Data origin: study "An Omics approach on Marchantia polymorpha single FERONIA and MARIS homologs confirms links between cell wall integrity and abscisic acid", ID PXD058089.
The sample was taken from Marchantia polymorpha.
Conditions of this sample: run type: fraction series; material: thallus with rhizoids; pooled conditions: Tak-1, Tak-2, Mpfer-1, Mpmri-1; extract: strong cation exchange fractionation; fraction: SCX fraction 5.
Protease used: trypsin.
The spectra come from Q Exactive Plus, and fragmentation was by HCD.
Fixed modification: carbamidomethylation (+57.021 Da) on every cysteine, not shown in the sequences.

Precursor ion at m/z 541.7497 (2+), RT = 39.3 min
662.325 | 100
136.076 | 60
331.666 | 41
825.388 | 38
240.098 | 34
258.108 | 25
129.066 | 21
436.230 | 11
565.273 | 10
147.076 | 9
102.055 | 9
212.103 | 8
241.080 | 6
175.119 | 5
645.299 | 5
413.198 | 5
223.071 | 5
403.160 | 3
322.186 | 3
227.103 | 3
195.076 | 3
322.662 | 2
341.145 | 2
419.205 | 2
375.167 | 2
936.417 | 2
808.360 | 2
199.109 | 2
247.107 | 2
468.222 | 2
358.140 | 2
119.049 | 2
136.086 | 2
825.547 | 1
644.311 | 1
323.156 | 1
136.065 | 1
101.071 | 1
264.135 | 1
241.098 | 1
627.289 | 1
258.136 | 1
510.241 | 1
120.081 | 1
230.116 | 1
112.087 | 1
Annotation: 101.071 (imm. Q); 102.055 (a1); 112.087 (imm. R-NH3); 120.081 (imm. F); 136.076 (imm. Y); 175.119 (y1); 199.109 (internal-PE-CO); 227.103 (internal-PE); 230.116 (a2); 240.098 (b2-H2O); 241.080 (b2-NH3); 258.108 (b2); 322.186 (y2); 322.662 (y5-H2O++); 323.156 (y5-NH3++); 331.666 (y5++); 341.145 (internal-PEN); 403.160 (b3-H2O); 413.198 (y6++); 419.205 (y3-NH3); 436.230 (y3); 468.222 (y7-H2O++); 565.273 (y4); 644.311 (y5-H2O); 645.299 (y5-NH3); 662.325 (y5); 808.360 (y6-NH3); 825.388 (y6); 936.417 (y7-NH3)
Candidate sequences:
- EQYPENFR: high, 99%
Modifications: none | Calculated mass: 1081.4829 Da | Precursor mass error: +1.8 ppm | Intensity explained: 86% | Backbone bonds with an ion: 6 of 7